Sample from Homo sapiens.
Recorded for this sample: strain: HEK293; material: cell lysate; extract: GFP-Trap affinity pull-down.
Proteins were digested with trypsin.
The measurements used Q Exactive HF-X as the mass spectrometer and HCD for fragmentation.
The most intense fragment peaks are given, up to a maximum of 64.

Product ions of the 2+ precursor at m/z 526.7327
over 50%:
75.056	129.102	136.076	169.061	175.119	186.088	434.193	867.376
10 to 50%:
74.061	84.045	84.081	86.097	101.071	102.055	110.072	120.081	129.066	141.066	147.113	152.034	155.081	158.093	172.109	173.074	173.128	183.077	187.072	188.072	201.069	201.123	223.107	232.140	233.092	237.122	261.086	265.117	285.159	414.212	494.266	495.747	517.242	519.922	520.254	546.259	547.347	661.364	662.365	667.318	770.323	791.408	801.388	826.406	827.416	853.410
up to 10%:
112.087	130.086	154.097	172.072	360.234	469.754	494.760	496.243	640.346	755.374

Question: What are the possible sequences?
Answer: GQPCSQNYR [99%]

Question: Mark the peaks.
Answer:
- 175.119: y(1)
- 667.318: y(5)
- 770.323: y(6)
- 867.376: y(7)
- 434.193: y(7)++
- 186.088: b(2)
- 169.061: b(2)-NH3
- 158.093: a(2)
- 84.045: Q-NH3 immonium
- 101.071: Q immonium
- 112.087: R-NH3 immonium
- 136.076: Y immonium

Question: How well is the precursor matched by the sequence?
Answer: The calculated m/z is 526.7325, so the error is +0.3 ppm.

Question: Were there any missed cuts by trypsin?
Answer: None were missed.